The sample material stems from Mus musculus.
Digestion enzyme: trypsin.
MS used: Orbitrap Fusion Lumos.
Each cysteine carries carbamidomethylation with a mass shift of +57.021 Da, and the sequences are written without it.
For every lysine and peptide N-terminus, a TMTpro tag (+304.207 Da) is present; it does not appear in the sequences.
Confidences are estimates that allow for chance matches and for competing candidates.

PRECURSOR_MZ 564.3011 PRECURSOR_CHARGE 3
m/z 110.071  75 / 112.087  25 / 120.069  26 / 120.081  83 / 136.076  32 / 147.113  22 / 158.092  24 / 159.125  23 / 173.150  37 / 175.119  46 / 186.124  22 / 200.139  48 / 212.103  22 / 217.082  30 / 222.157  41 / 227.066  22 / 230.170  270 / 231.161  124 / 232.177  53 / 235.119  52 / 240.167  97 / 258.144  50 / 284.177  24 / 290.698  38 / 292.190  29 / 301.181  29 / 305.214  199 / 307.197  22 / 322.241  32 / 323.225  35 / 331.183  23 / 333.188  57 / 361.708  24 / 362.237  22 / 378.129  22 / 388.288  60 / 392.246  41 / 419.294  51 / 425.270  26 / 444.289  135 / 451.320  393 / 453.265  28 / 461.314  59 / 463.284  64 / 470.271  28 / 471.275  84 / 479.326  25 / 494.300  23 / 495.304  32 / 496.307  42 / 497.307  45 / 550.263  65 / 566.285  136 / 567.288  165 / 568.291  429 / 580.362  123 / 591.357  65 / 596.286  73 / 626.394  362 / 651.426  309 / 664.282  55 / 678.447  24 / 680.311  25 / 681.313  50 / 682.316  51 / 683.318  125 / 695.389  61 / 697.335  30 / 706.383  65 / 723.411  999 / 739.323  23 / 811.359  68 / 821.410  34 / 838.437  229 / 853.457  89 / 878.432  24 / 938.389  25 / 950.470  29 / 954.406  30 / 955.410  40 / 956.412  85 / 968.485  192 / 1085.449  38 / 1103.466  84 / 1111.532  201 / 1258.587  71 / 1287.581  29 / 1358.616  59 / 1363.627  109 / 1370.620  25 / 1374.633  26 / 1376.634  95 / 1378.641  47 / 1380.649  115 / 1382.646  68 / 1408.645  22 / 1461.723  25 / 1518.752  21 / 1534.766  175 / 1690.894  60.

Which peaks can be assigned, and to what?
R-NH3 immonium = 112.087, F immonium = 120.081, b1++ = 231.161, intact tag = 305.214, int. FN[Deamidated]D = 378.129, y1 = 451.320, b1 = 461.314, y2 = 580.362, b2-NH3 = 591.357, y3 = 695.389, b3-NH3 = 706.383, b3 = 723.411, b4-NH3 = 821.410, b4 = 838.437, y5 = 853.457, b5-NH3 = 878.432, y6-H2O = 950.470, y6 = 968.485, b7 = 1111.532, precursor = 1690.894

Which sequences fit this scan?
RFN[Deamidated]DGTDEK 99%

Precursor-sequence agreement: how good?
Theory gives m/z 564.3012; the error is then -0.3 ppm.

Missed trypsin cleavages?
It contains 1, located after R1.

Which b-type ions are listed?
b1, b3, b4 and b7.